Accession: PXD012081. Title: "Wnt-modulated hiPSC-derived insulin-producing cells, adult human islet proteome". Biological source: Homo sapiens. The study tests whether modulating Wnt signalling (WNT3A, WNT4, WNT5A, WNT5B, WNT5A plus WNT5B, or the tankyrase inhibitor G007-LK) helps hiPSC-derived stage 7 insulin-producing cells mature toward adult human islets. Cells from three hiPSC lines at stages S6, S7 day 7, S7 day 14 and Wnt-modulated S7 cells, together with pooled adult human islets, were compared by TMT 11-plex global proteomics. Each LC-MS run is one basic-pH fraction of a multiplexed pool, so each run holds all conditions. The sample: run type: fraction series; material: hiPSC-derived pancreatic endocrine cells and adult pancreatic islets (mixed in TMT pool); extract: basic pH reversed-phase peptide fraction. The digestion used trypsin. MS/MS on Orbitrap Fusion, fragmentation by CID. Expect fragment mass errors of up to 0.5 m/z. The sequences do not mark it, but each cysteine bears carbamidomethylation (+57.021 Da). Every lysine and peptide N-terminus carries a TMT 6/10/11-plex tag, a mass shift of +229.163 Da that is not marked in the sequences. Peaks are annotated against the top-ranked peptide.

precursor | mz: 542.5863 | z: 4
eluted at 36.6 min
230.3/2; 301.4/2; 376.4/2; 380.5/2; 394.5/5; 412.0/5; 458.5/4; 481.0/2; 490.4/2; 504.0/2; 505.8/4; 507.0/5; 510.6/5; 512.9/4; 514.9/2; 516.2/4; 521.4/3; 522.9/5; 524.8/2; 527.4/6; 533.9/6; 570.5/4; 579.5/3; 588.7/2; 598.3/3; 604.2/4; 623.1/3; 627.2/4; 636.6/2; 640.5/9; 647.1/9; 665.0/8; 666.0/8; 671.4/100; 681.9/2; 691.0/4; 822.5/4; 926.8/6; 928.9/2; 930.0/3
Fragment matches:
* 514.9 = b5++
* 579.5 = b6++
* 636.6 = b7++
* 640.5 = b2-H2O
* 691.0 = y7++
Top hit: AKEQIENYKK (firm, 99%)
Modified residues: only the fixed ones
Calculated mass: 2166.3184 Da
Error: -1.1 ppm
Explained intensity: 8%
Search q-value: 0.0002
Protein: Alpha-(1,6)-fucosyltransferase (FUT8, Q9BYC5)
Location: 93-102
Protein's organism: Homo sapiens
Neutral mass: 2166.316 Da
Residues the ladder does not order: A1-E3, Q4-I5, Y8-K10